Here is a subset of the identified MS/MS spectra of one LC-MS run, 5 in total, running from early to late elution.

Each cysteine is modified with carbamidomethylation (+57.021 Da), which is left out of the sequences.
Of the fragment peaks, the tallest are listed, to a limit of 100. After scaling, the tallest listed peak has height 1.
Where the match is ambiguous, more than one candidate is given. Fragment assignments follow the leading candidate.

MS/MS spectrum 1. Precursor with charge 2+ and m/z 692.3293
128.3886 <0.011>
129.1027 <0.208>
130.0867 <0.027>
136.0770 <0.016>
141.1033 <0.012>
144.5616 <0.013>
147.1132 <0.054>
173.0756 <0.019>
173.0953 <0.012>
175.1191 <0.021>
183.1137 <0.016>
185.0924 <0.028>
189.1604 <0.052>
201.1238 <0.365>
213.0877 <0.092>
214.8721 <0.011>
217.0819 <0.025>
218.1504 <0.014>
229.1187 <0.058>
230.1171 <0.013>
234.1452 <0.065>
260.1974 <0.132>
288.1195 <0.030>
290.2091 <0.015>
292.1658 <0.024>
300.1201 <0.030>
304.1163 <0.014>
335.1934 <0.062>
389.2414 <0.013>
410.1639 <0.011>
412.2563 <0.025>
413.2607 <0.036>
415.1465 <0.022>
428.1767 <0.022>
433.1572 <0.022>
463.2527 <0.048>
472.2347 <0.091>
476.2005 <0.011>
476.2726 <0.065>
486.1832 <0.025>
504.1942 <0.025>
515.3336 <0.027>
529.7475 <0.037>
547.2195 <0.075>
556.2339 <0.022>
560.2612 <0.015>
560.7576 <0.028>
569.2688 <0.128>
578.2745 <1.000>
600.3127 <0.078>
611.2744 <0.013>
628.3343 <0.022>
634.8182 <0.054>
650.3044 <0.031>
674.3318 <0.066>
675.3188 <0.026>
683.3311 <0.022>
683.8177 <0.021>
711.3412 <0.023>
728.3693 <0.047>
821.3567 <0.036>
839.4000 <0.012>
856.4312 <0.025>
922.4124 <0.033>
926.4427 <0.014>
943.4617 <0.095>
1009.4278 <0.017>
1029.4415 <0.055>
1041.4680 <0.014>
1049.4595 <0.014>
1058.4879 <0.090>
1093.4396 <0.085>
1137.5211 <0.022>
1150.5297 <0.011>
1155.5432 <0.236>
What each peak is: {"y1": 147.11, "y2": 234.15, "y3": 335.19, "y4": 463.25, "y5": 600.31, "y6": 728.37, "y7": 856.43, "y8": 943.46, "y8++": 472.23, "y9": 1058.49, "y9++": 529.75, "y10": 1155.54, "y10++": 578.27, "y11++": 634.82, "b2": 229.12, "b9": 1049.46, "y1-H2O": 129.10, "y1-NH3": 130.09, "y6-NH3": 711.34, "y7-NH3": 839.40, "y8-NH3": 926.44, "y9-NH3": 1041.47, "y10-H2O": 1137.52, "y10-H2O++": 569.27, "a2": 201.12, "precursor-H2O++": 683.33, "precursor-NH3++": 683.82, "int(PD-CO)": 185.09, "int(PD)": 213.09, "int(PDS)": 300.12, "int(PDSQ)": 428.18, "int(PDSQQ)": 556.23}
Rank 1: DLPDSQQHQTSK (firm)
Modified residues: none; Theoretical neutral mass: 1382.6426 Da; Explained intensity: 71%; Backbone bonds with an ion: 11 of 11; Measured neutral mass: 1382.644 Da; Order not fixed by the main ion series: none

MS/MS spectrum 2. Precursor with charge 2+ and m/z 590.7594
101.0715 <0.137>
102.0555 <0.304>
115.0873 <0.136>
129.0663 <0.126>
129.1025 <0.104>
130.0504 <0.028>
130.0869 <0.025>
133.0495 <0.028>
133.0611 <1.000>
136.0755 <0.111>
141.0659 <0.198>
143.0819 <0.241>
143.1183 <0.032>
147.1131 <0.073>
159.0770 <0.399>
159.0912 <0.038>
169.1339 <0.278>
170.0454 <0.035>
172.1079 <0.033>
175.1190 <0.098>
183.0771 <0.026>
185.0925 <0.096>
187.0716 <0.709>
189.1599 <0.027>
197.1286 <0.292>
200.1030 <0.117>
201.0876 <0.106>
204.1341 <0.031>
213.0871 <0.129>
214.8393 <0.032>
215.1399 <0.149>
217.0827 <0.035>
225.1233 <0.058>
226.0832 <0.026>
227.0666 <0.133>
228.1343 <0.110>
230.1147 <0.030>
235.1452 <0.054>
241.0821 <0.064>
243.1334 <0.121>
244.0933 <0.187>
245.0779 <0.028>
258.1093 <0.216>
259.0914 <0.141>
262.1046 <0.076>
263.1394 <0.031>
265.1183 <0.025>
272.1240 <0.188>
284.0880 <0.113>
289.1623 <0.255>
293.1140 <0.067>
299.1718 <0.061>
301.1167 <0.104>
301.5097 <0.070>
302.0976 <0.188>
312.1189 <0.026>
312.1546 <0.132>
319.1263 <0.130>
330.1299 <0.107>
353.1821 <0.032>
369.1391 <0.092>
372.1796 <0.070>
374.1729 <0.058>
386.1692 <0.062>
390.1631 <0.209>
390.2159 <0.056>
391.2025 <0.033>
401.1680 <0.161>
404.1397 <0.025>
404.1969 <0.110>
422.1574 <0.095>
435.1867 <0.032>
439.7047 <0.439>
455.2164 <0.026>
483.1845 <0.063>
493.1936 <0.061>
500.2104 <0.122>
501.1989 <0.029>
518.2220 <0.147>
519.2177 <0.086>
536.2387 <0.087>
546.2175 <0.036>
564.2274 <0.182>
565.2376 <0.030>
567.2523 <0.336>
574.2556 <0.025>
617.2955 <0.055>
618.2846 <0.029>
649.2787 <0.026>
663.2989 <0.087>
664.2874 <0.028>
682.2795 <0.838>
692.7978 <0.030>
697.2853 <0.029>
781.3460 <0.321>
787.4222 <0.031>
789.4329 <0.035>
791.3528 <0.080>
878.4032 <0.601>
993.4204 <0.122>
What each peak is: {"y1": 133.06, "y2": 262.10, "y3": 319.13, "y4": 390.16, "y5": 518.22, "y6": 617.30, "b2": 143.08, "b3": 272.12, "b4": 401.17, "b5": 564.23, "b6": 663.30, "b7": 791.35, "y2-H2O": 244.09, "y2-NH3": 245.08, "y3-H2O": 301.12, "y3-NH3": 302.10, "y5-H2O": 500.21, "y5-NH3": 501.20, "b5-H2O": 546.22, "a2": 115.09, "a5": 536.24, "int(AGE)": 258.11, "int(VQA)": 299.17, "int(AEE-H2O)": 312.12, "int(AEE)": 330.13, "int(QAGE)": 386.17, "int(EEY)": 422.16, "int(AEEY)": 493.19, "Imm-Q": 101.07, "Imm-E": 102.06, "Imm-Y": 136.08}
Rank 1: AAEEYVQAGEN (firm)
Modified residues: none; Theoretical neutral mass: 1179.5044 Da; Explained intensity: 36%; Backbone bonds with an ion: 9 of 10; Measured neutral mass: 1179.504 Da; Order not fixed by the main ion series: none
Probably co-isolated: GEDPVDYDGGR (2+), giving y1 175.12, b2 187.07, y3 289.16, y5 567.25, y6 682.28, y7 781.35, y8 878.40

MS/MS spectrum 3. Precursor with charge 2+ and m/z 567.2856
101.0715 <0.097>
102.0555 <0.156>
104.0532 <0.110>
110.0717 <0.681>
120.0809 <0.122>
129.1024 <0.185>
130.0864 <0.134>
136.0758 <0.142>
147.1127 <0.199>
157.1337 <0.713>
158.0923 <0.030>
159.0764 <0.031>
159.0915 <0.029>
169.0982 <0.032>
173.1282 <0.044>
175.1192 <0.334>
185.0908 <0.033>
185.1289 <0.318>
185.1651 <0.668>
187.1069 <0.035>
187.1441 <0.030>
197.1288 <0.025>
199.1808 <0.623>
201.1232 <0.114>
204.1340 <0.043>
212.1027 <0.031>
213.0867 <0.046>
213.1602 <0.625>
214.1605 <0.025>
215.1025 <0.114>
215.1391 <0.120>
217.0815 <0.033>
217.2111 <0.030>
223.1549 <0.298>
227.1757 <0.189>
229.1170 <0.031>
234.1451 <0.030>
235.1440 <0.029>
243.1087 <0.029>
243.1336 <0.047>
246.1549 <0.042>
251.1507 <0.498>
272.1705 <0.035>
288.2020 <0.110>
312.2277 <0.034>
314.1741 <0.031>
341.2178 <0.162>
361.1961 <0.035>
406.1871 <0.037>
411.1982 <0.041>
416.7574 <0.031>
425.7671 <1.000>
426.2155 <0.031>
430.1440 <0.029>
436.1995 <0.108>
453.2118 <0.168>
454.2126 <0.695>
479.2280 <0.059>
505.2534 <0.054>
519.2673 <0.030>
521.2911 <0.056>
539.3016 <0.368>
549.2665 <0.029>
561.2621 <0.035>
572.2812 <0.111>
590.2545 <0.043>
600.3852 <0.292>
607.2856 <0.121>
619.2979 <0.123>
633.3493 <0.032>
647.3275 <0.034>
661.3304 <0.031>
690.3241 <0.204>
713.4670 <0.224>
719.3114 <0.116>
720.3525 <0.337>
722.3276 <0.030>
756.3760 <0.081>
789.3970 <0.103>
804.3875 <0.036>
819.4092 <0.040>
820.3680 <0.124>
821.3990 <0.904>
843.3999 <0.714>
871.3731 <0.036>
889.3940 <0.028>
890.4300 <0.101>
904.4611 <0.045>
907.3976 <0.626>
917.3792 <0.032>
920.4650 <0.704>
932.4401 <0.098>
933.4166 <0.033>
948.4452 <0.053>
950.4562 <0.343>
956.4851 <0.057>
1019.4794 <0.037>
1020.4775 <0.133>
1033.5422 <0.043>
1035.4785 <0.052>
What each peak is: {"y1": 175.12, "y2": 246.15, "y4": 572.28, "y5": 719.31, "y6": 820.37, "y7": 907.40, "y8": 1020.48, "b2": 227.18, "y1-NH3": 158.09, "y7-CH4SO": 843.40, "y7-H2O": 889.39, "y8-CH4SO": 956.49, "a2": 199.18, "Imm-M": 104.05, "Imm-Y": 136.08}
Rank 1: ILSTM(+15.99)YYAR (firm)
Modified residues: oxidation on M5; Theoretical neutral mass: 1132.5587 Da; Explained intensity: 21%; Backbone bonds with an ion: 7 of 8; Measured neutral mass: 1132.557 Da; Order not fixed by the main ion series: none

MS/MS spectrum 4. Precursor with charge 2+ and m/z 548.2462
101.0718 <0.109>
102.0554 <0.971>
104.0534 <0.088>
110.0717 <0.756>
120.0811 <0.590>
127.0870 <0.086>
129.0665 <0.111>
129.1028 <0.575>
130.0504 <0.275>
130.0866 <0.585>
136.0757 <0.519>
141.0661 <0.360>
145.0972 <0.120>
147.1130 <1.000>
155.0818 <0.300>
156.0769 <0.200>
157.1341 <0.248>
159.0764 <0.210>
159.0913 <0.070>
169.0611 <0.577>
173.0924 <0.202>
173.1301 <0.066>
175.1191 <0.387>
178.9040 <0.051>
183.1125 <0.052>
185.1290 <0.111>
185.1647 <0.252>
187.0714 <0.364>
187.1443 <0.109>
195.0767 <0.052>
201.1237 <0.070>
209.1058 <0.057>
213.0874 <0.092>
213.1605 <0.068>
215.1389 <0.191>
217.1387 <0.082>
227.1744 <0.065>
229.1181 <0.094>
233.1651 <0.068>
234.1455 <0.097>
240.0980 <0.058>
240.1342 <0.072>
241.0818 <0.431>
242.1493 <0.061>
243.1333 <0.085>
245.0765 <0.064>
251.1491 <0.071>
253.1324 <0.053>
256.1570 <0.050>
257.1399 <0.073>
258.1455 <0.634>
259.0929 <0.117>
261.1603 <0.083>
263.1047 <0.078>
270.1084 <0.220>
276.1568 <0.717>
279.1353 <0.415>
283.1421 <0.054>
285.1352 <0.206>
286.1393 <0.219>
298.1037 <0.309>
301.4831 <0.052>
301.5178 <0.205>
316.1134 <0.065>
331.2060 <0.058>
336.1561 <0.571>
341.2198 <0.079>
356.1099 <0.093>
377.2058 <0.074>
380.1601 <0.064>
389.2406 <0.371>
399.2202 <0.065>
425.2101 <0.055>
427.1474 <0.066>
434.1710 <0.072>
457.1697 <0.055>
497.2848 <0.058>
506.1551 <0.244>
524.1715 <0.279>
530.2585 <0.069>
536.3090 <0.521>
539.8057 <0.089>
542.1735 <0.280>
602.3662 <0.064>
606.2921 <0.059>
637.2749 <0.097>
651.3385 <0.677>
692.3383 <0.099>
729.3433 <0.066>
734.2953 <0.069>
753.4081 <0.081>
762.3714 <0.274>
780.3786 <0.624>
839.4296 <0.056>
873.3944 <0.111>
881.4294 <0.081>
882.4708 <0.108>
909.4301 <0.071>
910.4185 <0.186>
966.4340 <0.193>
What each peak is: {"y1": 147.11, "y2": 276.16, "y3": 389.24, "y4": 536.31, "y5": 651.34, "y6": 780.38, "y7": 909.43, "y8": 966.43, "b2": 187.07, "b3": 316.11, "y1-H2O": 129.10, "y1-NH3": 130.09, "y2-H2O": 258.15, "y6-H2O": 762.37, "b2-H2O": 169.06, "b3-H2O": 298.10, "b4-H2O": 427.15, "b5-H2O": 542.17, "a1": 102.06, "a2": 159.08, "int(LE-CO)": 215.14, "int(FL-CO)": 233.17, "int(EE-H2O)": 241.08, "int(LE)": 243.13, "int(ED)": 245.08, "int(EE)": 259.09, "int(FL)": 261.16, "int(DF)": 263.10, "Imm-F": 120.08}
Rank 1: EGEEDFLEK (firm)
Modified residues: none; Theoretical neutral mass: 1094.4768 Da; Explained intensity: 52%; Backbone bonds with an ion: 8 of 8; Measured neutral mass: 1094.478 Da; Order not fixed by the main ion series: none

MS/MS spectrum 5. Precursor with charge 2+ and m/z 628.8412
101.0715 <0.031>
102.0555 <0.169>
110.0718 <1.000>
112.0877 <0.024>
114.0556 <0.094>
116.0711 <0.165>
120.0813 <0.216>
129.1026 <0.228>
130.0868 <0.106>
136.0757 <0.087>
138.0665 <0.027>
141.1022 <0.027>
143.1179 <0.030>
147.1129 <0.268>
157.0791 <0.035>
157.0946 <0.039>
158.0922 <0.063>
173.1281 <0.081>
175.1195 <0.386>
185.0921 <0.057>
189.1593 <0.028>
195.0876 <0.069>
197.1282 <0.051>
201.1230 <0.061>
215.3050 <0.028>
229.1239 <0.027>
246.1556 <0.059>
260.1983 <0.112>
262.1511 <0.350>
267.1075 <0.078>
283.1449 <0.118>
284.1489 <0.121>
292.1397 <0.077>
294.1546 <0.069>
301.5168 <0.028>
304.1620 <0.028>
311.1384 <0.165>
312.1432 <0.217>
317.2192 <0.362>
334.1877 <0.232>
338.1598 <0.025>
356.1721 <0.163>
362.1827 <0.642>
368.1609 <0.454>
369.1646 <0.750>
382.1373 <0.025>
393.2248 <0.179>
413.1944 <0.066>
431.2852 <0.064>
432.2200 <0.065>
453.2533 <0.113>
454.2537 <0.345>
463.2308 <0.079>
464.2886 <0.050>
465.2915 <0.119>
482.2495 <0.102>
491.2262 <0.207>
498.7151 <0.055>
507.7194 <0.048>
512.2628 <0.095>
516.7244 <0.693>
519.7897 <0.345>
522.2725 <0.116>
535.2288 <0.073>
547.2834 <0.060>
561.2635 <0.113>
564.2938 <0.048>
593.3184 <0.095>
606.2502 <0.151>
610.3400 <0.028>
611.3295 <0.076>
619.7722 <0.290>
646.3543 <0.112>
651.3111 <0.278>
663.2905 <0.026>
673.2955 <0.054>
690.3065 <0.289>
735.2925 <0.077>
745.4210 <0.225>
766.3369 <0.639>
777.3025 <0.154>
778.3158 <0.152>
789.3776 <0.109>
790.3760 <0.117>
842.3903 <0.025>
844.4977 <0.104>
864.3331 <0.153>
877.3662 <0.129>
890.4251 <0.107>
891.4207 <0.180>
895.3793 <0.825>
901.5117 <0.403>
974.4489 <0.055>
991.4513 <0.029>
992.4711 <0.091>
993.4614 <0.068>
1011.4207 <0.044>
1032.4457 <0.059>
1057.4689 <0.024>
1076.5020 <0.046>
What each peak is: {"y1": 175.12, "y2": 262.15, "y5": 547.28, "y6": 646.35, "y7": 745.42, "y8": 844.50, "y9": 901.51, "y10++": 519.79, "b3": 356.17, "b4": 413.19, "b5": 512.26, "b6": 611.33, "y1-NH3": 158.09, "b3-H2O": 338.16, "b6-H2O": 593.32, "int(HGV)": 294.15, "int(HGVV)": 393.22, "Imm-H": 110.07, "Imm-R-NH3": 112.09, "Imm-F": 120.08}
Rank 1: FAHGVVVAVDSR (firm)
Modified residues: none; Theoretical neutral mass: 1255.6673 Da; Explained intensity: 26%; Backbone bonds with an ion: 8 of 11; Measured neutral mass: 1255.668 Da; Order not fixed by the main ion series: F1-A2, A8-D10

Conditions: Recorded for this sample: organism: Gallus gallus; fraction: high-pH fraction 7. Proteins were subjected to digestion with trypsin. For these measurements the instrument was Q Exactive and fragmentation was done by HCD.